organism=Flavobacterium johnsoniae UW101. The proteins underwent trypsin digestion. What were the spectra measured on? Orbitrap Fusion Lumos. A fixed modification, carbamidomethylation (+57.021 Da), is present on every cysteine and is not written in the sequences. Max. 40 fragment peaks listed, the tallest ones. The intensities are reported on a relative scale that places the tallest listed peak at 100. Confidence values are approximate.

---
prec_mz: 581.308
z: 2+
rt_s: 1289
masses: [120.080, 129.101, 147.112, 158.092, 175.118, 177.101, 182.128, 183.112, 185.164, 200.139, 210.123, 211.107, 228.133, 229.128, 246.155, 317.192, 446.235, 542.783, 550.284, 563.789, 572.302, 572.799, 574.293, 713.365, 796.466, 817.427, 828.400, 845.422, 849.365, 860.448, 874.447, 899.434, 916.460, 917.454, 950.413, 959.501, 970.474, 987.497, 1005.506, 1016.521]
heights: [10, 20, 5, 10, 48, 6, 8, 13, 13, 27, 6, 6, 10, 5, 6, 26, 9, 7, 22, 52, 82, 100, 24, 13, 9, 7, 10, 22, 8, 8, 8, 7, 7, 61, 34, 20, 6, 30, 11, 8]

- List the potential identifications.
  QVGFRQEAAR
Chance of being right: 0.99
Close rivals: none close

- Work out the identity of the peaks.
  120.08 imm F | 158.09 y1-NH3 | 175.12 y1 | 200.14 a2 | 210.12 b2-H2O | 211.11 b2-NH3 | 228.13 b2 | 229.13 y2-NH3 | 246.16 y2 | 317.19 y3 | 446.24 y4 | 572.30 precursor-H2O++ | 572.80 precursor-NH3++ | 574.29 y5 | 713.37 y6-NH3 | 817.43 a7 | 828.40 b7-NH3 | 845.42 b7 | 899.43 b8-NH3 | 916.46 b8 | 917.45 y8-NH3 | 959.50 a9 | 970.47 b9-NH3 | 987.50 b9 | 1016.52 y9-NH3

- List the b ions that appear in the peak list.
  b2, b7, b8 and b9.

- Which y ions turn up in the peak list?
  y1, y2, y3, y4 and y5.

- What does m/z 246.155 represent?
  The signal at m/z 246.155 corresponds to y2, namely the last 2 residues (AR), charge 1+.